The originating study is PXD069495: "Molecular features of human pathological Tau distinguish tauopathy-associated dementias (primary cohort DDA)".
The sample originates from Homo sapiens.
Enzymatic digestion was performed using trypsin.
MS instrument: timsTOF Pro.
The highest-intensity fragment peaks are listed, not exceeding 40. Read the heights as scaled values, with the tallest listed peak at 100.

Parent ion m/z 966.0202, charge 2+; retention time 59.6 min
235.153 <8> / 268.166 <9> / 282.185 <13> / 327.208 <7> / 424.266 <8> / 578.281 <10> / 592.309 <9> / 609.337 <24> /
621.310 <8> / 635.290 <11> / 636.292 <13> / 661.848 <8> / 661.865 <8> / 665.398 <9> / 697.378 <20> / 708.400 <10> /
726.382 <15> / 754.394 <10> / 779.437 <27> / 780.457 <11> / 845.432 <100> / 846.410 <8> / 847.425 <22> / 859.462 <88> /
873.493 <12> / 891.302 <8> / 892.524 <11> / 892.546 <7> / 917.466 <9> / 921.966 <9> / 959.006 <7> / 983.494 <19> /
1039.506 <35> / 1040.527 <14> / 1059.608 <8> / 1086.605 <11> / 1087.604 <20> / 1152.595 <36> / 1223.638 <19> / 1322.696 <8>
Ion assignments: y5 (578.281), y6 (635.290), y8 (845.432), y10 (1039.506), y11 (1152.595), y12 (1223.638), y13 (1322.696), y13²⁺ (661.848), y14²⁺ (697.378), y16²⁺ (754.394), y18²⁺ (859.462), b7 (609.337), b8 (708.400), b9 (779.437), b10 (892.524), b12 (1086.605), b7-NH3 (592.309), internal-PLG (268.166)
Assignment: VNPLGGAVALGHPLGC[Propionamide]TGAR, 99%
Modifications: propionamide on C16 | Formula: C83H139N27O24S | Calculated mass: 1930.0207 Da | Share of listed intensity explained: 65% | Backbone bonds with an ion: 10 of 19 | Taxon: Homo sapiens | Residues the ladder does not order: V1-N2, P3-L4, G11-H12, P13-L14, C16-R20